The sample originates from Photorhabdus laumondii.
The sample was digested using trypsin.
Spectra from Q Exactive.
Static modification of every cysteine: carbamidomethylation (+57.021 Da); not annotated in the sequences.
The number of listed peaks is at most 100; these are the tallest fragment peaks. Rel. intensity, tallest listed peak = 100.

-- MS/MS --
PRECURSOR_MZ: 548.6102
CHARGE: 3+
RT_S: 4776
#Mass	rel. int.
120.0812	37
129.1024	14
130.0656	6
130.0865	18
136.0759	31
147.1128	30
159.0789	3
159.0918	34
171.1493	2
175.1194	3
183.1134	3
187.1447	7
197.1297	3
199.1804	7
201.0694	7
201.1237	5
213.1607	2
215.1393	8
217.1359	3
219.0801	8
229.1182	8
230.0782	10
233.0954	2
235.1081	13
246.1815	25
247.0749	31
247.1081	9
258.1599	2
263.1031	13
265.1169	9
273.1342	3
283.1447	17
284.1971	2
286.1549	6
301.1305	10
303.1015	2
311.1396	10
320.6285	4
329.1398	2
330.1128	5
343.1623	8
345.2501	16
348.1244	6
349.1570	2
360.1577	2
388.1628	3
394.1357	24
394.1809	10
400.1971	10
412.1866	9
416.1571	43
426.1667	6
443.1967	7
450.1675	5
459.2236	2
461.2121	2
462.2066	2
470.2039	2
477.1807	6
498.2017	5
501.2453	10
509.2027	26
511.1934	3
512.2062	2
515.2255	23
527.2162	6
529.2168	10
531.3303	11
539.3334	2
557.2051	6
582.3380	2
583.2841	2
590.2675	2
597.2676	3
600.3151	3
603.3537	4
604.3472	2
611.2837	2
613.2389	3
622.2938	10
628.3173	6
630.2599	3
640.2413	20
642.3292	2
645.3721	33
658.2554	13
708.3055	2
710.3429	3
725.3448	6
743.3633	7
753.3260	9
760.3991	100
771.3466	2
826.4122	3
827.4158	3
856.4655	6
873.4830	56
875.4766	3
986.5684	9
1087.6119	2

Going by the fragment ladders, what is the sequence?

Precursor record: m/z 548.6102 | charge 3+ | neutral mass 1642.809 Da.

Take water plus a proton (19.018) as the start and read the y series from the C-terminus:
y1 147.1128: +128.0950 = K
y2 246.1815: +99.0687 = V
y3 345.2501: +99.0686 = V
y4 531.3303: +186.0802 = W
y5 645.3721: +114.0418 = N
y6 760.3991: +115.0270 = D
y7 873.4830: +113.0839 = L/I
y8 986.5684: +113.0854 = L/I
y9 1087.6119: +101.0435 = T
Taking the last y ion from MH+ leaves 556.20 = an unassigned stretch

Here is the b series, read from the N-terminus and starting from a proton (1.007):
b2 247.0749: +246.0676 = a gap (could be D + M, in either order)
b4 557.2051: +310.1302 = a gap (could be F + Y, in either order)
b5 658.2554: +101.0503 = T

Combined: <246.0676><310.1302>TLLDNWVVK. These steps give only the mass of each gap. Mass does not tell L from I, so L stands for either.

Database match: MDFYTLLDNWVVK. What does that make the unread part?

246.0676 Da is MD, whose residues add up to 246.067.
310.1302 Da is FY, whose residues add up to 310.132.
Its calculated mass is 1642.807 Da, and the precursor gives 1642.809.

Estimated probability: 99%
Fragment assignments:
120.0812: imm. F
129.1024: y1-H2O
130.0865: y1-NH3
136.0759: imm. Y
147.1128: y1
159.0918: imm. W
187.1447: int. TL-CO
197.1297: int. TL-H2O
201.1237: int. LD-CO
215.1393: int. TL
219.0801: a2
229.1182: int. LD
230.0782: int. DN
235.1081: int. DF-CO
246.1815: y2
247.0749: b2
247.1081: int. YT-H2O
258.1599: int. WV-CO
263.1031: int. DF
265.1169: int. YT
273.1342: int. NW-CO
283.1447: int. FY-CO
286.1549: int. WV
301.1305: int. NW
311.1396: int. FY
343.1623: int. LDN
345.2501: y3
394.1809: int. FYT-H2O
400.1971: int. NWV
412.1866: int. FYT
416.1571: int. DNW
426.1667: int. DFY
515.2255: int. DNWV
527.2162: int. DFYT
529.2168: a4
531.3303: y4
557.2051: b4
630.2599: a5
640.2413: b5-H2O
645.3721: y5
658.2554: b5
753.3260: b6-H2O
760.3991: y6
873.4830: y7
986.5684: y8
1087.6119: y9